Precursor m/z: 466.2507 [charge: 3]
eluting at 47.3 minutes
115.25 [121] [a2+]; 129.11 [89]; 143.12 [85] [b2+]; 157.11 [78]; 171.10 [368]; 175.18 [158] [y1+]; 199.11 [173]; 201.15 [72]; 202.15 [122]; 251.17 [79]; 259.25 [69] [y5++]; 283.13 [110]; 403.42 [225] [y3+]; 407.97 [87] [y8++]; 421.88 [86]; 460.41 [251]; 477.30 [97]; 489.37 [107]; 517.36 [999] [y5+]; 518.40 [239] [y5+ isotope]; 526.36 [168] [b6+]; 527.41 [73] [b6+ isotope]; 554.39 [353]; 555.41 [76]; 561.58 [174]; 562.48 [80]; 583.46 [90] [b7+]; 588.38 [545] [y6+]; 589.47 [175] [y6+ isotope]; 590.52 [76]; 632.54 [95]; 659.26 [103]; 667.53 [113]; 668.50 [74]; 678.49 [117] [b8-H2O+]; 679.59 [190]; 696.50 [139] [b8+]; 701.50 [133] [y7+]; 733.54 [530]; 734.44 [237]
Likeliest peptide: AAPQGTGIIAGGPMR
ID confidence: 99%
Alternative assignments: -
Formula: C59H101N19O18S | Calculated mass: 1395.7293 Da | Precursor error: +0.7 ppm | Intensity explained: 48% | Cleavages seen: 8 of 14 | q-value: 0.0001 | Protein: Small ribosomal subunit protein uS5 (rpsE, A9W4S3) | Protein positions: 108-122 | Protein's organism: Methylorubrum extorquens | Observed mass: 1395.730 Da

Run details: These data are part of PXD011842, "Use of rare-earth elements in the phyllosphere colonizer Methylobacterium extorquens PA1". The sample analysed here came from Methylorubrum extorquens PA1. The sample: strain: PA1; material: bacterial cells. Protease for the digest: trypsin. The instrument in this experiment was Orbitrap Fusion; ions were fragmented by HCD. Fragment m/z values are accurate only to about 0.5.